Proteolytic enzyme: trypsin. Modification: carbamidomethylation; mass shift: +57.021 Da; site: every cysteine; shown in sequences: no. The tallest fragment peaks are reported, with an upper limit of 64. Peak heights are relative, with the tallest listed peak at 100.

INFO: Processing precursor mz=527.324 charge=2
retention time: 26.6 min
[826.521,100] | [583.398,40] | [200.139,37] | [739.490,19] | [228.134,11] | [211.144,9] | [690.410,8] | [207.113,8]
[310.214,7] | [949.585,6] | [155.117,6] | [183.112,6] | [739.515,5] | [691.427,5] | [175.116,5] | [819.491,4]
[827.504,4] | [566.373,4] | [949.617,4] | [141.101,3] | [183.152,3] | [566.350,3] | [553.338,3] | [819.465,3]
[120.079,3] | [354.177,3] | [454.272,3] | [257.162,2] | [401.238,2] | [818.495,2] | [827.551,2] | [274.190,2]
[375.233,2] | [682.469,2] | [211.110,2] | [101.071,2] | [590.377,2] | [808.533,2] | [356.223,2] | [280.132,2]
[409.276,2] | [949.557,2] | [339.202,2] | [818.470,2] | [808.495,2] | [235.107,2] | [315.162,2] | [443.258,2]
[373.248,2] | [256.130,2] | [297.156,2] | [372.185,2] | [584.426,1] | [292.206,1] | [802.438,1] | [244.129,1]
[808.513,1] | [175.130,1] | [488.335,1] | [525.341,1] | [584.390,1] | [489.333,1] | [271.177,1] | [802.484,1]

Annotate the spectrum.
175.116: y_1; 183.152: int. PL-CO; 200.139: a_2; 211.110: b_2-NH3; 211.144: int. PL; 228.134: b_2; 244.129: int. SGV; 257.162: y_2-NH3; 274.190: y_2; 292.206: y_5++; 297.156: b_3-H2O; 310.214: int. VPL; 315.162: b_3; 354.177: b_4-H2O; 356.223: y_3-NH3; 372.185: b_4; 566.373: y_5-NH3; 583.398: y_5; 682.469: y_6; 739.490: y_7; 808.495: y_8-H2O; 826.521: y_8

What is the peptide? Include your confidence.
  NISGVPLVVR (99%)

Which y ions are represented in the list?
y1, y2, y5, y6, y7 and y8.

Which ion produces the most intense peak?
m/z 826.521 is y_8: the last 8 residues (SGVPLVVR), charge 1+.